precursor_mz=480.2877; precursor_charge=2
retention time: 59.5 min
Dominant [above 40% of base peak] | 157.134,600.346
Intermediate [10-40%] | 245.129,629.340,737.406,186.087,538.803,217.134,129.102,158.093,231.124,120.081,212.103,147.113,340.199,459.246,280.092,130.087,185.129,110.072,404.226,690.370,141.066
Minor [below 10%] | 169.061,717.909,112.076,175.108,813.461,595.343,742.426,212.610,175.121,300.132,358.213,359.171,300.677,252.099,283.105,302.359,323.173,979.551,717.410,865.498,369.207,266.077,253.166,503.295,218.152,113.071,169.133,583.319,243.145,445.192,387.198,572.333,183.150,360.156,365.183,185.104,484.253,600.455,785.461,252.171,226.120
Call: IRPFDIAK [90%]
Elemental formula: C45H74N12O11
Explained intensity: 16%
Backbone bonds with an ion: 3 of 7
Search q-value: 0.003
Species: Saccharomyces cerevisiae
Neutral mass: 958.561 Da
Order taken from the database: I1-D5
Ions assigned: 147.113 -> y1, 218.152 -> y2, 629.340 -> b5, 742.426 -> b6, 813.461 -> b7, 129.102 -> y1-18, 130.087 -> y1-17, 253.166 -> b2-17, 120.081 -> immonium F
Likely also present: AINANPFLPNKHPVTQR [z=4] - 175.121 -> y1, 185.129 -> b2, 404.226 -> y3, 484.253 -> b5, 503.295 -> y4, 600.346 -> y5, 737.406 -> y6, 865.498 -> y7

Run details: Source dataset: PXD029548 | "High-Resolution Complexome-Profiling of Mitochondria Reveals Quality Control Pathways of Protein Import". Biological source: Saccharomyces cerevisiae. The sample: material: isolated mitochondria; extract: digitonin-solubilised protein complexes, blue native gel slice; fraction: gel slice 113. Digestion was done with trypsin. Spectrometer: Orbitrap Exploris 480.